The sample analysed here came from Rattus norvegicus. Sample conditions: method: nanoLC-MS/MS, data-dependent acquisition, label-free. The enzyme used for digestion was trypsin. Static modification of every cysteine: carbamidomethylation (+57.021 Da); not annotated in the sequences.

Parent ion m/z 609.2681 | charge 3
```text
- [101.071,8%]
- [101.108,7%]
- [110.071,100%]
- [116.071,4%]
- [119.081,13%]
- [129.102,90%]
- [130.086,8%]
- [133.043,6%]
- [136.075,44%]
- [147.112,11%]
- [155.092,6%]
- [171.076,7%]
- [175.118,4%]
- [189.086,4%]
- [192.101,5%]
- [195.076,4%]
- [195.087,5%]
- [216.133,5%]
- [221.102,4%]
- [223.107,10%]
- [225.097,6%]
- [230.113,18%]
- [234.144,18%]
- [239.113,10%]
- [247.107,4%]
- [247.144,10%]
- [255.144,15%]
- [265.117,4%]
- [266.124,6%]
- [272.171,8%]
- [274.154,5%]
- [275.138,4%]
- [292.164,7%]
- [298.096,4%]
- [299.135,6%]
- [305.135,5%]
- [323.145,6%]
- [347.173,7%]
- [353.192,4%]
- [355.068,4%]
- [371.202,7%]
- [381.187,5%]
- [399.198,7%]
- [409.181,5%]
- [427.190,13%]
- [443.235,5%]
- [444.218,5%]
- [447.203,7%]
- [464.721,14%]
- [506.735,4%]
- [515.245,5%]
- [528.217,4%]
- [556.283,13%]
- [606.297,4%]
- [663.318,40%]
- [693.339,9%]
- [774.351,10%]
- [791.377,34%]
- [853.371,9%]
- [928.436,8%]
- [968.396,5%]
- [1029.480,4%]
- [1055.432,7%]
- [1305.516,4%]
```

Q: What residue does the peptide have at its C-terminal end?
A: The residue is lysine (K).

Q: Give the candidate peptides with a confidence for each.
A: KYTQSYSN[Deamidated]CHGQHSK
Match probability: 99%

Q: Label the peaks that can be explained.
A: 110.071: imm H, 129.102: y1-H2O, 136.075: imm Y, 234.144: y2, 230.113: int(TQ), 427.190: y7^2+, 556.283: y5, 147.112: y1, 853.371: y7, 693.339: y6, 130.086: y1-NH3, 101.071: imm Q, 347.173: y6^2+, 1055.432: y9, 292.164: b2, 101.108: a1, 371.202: y3, 266.124: int(QH), 323.145: int(HGQ), 133.043: imm C(cam), 225.097: int(HS), 274.154: b2-H2O, 195.087: int(HG), 216.133: y2-H2O, 968.396: y8, 298.096: int(CH), 353.192: y3-H2O, 275.138: b2-NH3, 265.117: int(YT), 247.107: int(YT-H2O), 1305.516: y11, 528.217: y9^2+

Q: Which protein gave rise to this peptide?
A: Alpha-1-macroglobulin (A1m, Q63041), residues 269 to 283 (shared; other genes: 1).

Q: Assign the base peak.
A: For m/z 110.071, the assignment is imm H: the immonium ion of histidine.

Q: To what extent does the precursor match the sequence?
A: Referenced to the computed m/z of 609.2689, the error is -1.4 ppm.

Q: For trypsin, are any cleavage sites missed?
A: Cleavage was missed after K1, for a total of 1.